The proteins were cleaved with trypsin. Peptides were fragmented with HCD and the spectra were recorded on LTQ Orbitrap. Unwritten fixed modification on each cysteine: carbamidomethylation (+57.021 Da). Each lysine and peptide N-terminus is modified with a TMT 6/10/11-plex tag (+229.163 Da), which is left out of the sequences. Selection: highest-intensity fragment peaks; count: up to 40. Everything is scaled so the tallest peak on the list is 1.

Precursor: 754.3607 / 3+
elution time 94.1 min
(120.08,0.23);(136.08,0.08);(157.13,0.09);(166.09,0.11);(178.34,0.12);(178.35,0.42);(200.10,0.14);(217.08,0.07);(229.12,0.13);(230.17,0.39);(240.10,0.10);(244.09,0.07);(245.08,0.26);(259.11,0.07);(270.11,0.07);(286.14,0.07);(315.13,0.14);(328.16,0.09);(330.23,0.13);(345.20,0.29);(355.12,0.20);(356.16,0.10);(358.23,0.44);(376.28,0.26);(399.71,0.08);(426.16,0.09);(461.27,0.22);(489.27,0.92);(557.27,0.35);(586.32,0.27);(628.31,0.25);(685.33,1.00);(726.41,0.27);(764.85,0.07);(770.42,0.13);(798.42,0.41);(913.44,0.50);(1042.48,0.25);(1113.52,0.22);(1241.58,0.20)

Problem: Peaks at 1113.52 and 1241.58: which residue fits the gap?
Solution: The residue matching the gap of 128.06 is glutamine (Q), residue mass 128.06.

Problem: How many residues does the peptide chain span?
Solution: Peptide length = 19 residues.

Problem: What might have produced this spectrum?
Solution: DPDAGIDEAQVEQDAQALF (0.99)

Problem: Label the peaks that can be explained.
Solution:
  120.08 imm. F
  166.09 y1+
  200.10 AQ internal
  217.08 DE-CO internal
  229.12 ID internal
  230.17 cleaved tag
  244.09 QD internal
  245.08 DE internal
  286.14 GID internal
  315.13 QDA internal
  345.20 b1+
  557.27 b3+
  628.31 b4+
  685.33 b5+
  770.42 a6+
  798.42 b6+
  913.44 b7+
  1042.48 b8+
  1113.52 b9+
  1241.58 b10+

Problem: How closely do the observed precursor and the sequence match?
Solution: Against the calculated m/z of 754.3639, the error is -4.2 ppm.